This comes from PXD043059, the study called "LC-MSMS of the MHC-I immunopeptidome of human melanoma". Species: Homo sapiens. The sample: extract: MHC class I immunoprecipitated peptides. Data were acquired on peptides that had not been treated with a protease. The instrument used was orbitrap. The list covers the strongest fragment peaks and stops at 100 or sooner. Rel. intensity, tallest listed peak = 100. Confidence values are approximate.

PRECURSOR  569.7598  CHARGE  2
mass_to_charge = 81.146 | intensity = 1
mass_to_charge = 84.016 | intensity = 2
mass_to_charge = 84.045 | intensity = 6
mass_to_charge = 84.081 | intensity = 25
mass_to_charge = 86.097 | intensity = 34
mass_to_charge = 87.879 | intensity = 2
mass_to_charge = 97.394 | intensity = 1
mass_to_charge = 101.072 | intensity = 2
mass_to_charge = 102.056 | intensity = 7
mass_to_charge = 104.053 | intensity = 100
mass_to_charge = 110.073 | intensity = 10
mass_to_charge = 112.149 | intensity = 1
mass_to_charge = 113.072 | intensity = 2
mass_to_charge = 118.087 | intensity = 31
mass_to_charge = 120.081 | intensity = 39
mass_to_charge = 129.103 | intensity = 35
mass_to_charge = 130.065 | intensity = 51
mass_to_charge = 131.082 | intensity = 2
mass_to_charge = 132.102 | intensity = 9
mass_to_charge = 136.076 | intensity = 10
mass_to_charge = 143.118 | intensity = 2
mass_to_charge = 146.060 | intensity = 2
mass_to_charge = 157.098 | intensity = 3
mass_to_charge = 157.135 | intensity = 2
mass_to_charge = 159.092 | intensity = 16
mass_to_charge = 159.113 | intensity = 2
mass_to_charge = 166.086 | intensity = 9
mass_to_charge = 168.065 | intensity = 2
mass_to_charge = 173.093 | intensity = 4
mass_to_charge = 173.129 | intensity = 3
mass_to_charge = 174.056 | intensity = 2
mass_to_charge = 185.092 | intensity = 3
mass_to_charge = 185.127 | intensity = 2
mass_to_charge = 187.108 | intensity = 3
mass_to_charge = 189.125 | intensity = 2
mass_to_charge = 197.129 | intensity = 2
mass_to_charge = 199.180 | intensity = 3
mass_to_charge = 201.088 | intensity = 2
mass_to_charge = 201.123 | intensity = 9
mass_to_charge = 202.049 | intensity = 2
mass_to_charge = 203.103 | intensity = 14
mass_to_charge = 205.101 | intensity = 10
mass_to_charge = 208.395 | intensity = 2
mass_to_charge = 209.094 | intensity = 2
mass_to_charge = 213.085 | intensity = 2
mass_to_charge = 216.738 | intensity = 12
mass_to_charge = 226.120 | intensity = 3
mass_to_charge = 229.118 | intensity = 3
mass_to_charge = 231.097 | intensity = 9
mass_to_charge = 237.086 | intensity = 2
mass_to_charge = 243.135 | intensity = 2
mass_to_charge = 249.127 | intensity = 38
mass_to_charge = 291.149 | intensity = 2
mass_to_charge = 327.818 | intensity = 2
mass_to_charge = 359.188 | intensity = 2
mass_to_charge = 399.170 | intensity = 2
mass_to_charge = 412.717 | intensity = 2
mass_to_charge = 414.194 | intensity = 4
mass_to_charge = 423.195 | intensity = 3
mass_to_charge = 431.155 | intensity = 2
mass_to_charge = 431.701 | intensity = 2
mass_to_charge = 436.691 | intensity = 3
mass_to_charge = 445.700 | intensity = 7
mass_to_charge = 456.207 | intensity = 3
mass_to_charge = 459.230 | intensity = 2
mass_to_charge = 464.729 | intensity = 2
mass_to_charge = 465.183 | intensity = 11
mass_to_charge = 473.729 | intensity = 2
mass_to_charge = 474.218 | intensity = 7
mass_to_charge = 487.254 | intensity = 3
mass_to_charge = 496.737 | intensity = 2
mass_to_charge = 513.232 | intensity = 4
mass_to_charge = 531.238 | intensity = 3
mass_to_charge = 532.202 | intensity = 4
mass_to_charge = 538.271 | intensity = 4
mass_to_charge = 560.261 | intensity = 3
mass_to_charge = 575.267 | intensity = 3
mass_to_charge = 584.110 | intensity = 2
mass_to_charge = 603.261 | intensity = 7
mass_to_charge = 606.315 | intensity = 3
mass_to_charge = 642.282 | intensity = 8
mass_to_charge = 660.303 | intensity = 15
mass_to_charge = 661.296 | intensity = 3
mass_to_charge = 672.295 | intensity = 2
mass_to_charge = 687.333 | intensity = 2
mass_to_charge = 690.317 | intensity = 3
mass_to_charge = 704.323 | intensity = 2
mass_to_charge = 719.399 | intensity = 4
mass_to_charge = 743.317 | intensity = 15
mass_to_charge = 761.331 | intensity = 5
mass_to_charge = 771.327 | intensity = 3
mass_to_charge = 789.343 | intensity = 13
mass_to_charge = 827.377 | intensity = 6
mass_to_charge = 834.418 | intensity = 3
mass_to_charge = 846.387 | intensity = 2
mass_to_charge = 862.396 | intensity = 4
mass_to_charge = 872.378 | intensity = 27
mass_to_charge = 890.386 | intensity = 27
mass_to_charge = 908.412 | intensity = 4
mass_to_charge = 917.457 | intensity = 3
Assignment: TEKDEWTMV
Estimated confidence: firm
Elemental formula: C49H75N11O18S | Calculated monoisotopic mass: 1137.5012 Da | Error: +3.4 ppm | Matched intensity: 46% | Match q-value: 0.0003 | Source protein: Kelch repeat and BTB domain-containing protein 2 (KBTBD2, Q8IY47) | Protein positions: 404-412 | Species: Homo sapiens | Order not shown by the fragments: T1-E2
Peak assignments: immonium E-H2O at 84.045; immonium K-NH3 at 84.081; immonium E at 102.056; immonium M at 104.053; y1 at 118.087; immonium W at 159.092; a2 at 203.103; b2-H2O at 213.085; b2 at 231.097; y2 at 249.127; b3 at 359.188; int(DEW) at 431.155; b7-H2O++ at 436.691; b7++ at 445.700; b4-H2O at 456.207; b4 at 474.218; int(DEWT) at 532.202; a5 at 575.267; b5 at 603.261; b6-H2O at 771.327; b6 at 789.343; a7 at 862.396; b7-H2O at 872.378; b7 at 890.386; y7 at 908.412